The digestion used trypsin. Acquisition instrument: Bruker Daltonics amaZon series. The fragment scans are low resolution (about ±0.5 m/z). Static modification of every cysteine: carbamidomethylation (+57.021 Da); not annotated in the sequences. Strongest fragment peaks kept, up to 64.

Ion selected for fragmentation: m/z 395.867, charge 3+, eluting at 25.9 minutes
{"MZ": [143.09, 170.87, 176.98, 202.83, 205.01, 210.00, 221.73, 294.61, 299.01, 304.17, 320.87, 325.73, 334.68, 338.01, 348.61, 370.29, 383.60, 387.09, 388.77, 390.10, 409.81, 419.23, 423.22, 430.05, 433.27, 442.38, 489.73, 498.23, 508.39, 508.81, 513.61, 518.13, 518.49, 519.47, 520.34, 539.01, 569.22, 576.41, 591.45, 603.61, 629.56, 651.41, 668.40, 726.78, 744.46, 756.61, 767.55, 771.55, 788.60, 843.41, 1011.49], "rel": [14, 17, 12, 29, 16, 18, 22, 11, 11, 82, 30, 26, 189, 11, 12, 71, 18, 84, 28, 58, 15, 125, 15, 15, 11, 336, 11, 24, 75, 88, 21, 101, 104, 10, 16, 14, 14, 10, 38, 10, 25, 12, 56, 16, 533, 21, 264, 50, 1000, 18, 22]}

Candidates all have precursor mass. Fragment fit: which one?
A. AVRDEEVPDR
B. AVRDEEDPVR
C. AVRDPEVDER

The answer is C. For the b and y ions, the match counts are 8 for A, 7 for B and 15 for C.

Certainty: high, 99%
Fragment assignments:
221.73  b4(2+)
304.17  y2
325.73  b6-H2O(2+)
334.68  b6(2+)
390.10  parent-H2O(3+)
419.23  y3
442.38  b4
508.39  y8(2+)
518.49  y4
519.47  y4+i
668.40  b6
744.46  y6
767.55  b7
1011.49  b9